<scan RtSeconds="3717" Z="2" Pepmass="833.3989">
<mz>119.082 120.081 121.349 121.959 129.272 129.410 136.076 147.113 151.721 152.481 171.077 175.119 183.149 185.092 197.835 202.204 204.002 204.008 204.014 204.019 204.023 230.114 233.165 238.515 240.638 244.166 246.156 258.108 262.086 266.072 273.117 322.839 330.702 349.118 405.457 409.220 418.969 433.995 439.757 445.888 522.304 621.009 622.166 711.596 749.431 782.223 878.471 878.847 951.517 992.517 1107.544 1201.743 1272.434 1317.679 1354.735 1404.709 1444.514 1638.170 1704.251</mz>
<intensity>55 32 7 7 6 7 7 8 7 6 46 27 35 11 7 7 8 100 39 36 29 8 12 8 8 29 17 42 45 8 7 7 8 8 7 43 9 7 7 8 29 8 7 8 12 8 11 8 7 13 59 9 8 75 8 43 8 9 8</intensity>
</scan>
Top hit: TC[+57.0215]SPIDNENIIYAR - confident, 99%
Mods: carbamidomethylation on C2
Formula: C70H112N20O25S
Error: +0.3 ppm
Precursor neutral mass: 1664.783 Da
What each peak is: 136.076 Y immonium, 175.119 y1, 246.156 y2, 262.086 b2, 349.118 b3, 409.220 y3, 522.304 y4, 749.431 y6, 878.471 y7, 992.517 y8, 1107.544 y9, 1317.679 y11, 1404.709 y12

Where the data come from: Proteins were cut into peptides with trypsin. Instrument: Q Exactive.